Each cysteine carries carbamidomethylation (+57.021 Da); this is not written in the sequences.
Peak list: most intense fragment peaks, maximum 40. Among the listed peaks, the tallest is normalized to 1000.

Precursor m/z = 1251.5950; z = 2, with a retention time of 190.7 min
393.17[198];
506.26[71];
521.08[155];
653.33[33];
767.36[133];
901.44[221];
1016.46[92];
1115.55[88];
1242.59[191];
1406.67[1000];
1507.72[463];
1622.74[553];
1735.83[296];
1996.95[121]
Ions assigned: 653.33: y5 | 901.44: y7 | 1016.46: y8 | 1115.55: y9 | 1406.67: y12 | 1507.72: y13 | 1622.74: y14 | 1735.83: y15 | 1996.95: y17 | 393.17: b3 | 506.26: b4 | 767.36: b6 | 1242.59: precursor-H2O²⁺
Peptide call: TYQLNFIDTPGHVDFTYEVSR [99%]
Calculated mass: 2501.1863 Da
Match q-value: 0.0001
Measured neutral mass: 2501.175 Da
Stretches of unproven order: T1-Q3, N5-F6, P10-H12, F15-T16, Y17-R21

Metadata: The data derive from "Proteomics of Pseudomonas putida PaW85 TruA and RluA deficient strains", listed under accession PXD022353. Sample species: Pseudomonas putida KT2440. Conditions of this sample: strain: PaW85 (KT2440 isogenic); material: whole cells; genotype: truA deletion; medium: M9 glucose + casamino acids; time: mid-log phase. The proteins underwent trypsin digestion. Acquisition instrument: LTQ Orbitrap XL.